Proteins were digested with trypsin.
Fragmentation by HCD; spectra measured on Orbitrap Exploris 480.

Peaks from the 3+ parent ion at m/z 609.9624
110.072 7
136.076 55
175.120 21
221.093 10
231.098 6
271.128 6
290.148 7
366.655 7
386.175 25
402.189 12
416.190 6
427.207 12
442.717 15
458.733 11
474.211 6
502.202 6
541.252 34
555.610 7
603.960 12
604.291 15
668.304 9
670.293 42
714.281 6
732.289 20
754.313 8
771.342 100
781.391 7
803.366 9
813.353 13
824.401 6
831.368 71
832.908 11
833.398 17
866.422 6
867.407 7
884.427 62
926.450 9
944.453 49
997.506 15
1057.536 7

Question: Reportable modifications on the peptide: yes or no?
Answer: No, none to report.

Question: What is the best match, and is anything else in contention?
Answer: YGSGHTEVILTENHDR
Assignment confidence: high, 99%
Alternative assignments: none

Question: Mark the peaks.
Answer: 110.072 is H immonium | 136.076 is Y immonium | 175.120 is y1 | 221.093 is b2 | 231.098 is internal TE | 271.128 is y4^2 | 290.148 is y2 | 366.655 is b7^2 | 386.175 is y6^2 | 416.190 is b8^2 | 427.207 is y3 | 442.717 is y7^2 | 474.211 is a5 | 502.202 is b5 | 541.252 is y4 | 555.610 is y15^3 | 603.960 is precursor-18^3 | 604.291 is precursor-17^3 | 670.293 is y5 | 714.281 is b7-18 | 754.313 is y6-17 | 771.342 is y6 | 813.353 is b8-18 | 824.401 is y15-17^2 | 831.368 is b8 | 832.908 is y15^2 | 866.422 is y7-18 | 867.407 is y7-17 | 884.427 is y7 | 926.450 is b9-18 | 944.453 is b9 | 997.506 is y8 | 1057.536 is b10